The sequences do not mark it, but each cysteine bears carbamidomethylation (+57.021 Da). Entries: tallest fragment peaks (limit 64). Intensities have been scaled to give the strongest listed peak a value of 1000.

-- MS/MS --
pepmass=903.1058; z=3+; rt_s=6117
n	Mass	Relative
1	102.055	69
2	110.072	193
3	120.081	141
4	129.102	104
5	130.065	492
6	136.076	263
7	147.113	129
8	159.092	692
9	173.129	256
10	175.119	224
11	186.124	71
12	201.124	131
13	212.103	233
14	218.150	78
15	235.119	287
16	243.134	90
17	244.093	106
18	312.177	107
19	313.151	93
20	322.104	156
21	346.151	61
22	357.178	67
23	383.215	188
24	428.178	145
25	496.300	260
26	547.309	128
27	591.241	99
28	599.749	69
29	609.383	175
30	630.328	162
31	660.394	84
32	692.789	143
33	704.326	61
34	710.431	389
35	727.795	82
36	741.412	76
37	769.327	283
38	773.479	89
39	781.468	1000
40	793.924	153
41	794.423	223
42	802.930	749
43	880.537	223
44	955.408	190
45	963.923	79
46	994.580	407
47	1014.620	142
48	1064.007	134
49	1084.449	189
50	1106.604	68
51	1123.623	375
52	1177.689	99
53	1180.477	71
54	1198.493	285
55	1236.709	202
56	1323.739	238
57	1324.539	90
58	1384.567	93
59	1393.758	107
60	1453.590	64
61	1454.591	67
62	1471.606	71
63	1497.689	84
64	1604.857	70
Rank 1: HPENYQWENWSLENVATILAHR
Est. probability: 99%
Measured neutral mass: 2706.296 Da
Assigned peaks:
m/z 102.055: E immonium
m/z 110.072: H immonium
m/z 136.076: Y immonium
m/z 159.092: W immonium
m/z 173.129: int. SL-CO
m/z 175.119: y1+
m/z 201.124: int. SL
m/z 235.119: b2+
m/z 243.134: int. LE
m/z 244.093: int. EN
m/z 312.177: y2+
m/z 346.151: b3-H2O+
m/z 357.178: int. LEN
m/z 383.215: y3+
m/z 496.300: y4+
m/z 591.241: b9-NH3++
m/z 599.749: b9++
m/z 609.383: y5+
m/z 692.789: b10++
m/z 710.431: y6+
m/z 727.795: b11-NH3++
m/z 769.327: b6+
m/z 781.468: y7+
m/z 880.537: y8+
m/z 955.408: b7+
m/z 963.923: b15++
m/z 994.580: y9+
m/z 1084.449: b8+
m/z 1106.604: y10-NH3+
m/z 1123.623: y10+
m/z 1180.477: b9-H2O+
m/z 1198.493: b9+
m/z 1236.709: y11+
m/z 1323.739: y12+
m/z 1384.567: b10+
m/z 1453.590: b11-H2O+
m/z 1454.591: b11-H2O+ iso1
m/z 1471.606: b11+

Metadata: The sample originates from Homo sapiens. Recorded for this sample: material: bladder tissue; method: LC-MS/MS, Q Exactive HF. The protease used was trypsin. Precursor fragmentation: HCD.